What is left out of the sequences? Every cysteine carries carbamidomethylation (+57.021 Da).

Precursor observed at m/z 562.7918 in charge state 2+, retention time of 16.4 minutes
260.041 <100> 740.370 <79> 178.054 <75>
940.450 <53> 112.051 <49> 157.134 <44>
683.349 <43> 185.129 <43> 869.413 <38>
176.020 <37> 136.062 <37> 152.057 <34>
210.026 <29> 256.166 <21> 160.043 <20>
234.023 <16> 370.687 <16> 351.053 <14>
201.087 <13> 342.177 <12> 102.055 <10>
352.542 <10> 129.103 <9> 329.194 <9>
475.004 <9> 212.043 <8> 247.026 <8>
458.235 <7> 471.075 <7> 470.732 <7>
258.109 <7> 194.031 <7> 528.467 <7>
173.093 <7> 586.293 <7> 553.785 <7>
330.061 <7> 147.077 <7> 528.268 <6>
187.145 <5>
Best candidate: ALAEGPGAEGPR
Confidence: very high
Modifications: none
Elemental formula: C47H77N15O17
Monoisotopic mass: 1123.5622 Da
Precursor mass error: +6.1 ppm
Cleavages seen: 7 of 11
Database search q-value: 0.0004
Taxon: Homo sapiens
Termini: one end was not made by the enzyme
Fragment assignments:
329.194,y3
458.235,y4
586.293,y6
683.349,y7
342.177,y7++
740.370,y8
370.687,y8++
869.413,y9
940.450,y10
470.732,y10++
185.129,b2
256.166,b3
157.134,a2
553.785,precursor-H2O++
173.093,internal AE-CO
201.087,internal AE
258.109,internal AEG
102.055,immonium E

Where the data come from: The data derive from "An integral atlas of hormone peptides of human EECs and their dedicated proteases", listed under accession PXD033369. Sampled organism(s): Homo sapiens. Sample conditions: genotype: wild type. The enzyme used for digestion was trypsin. For these measurements the instrument was Orbitrap Exploris 480.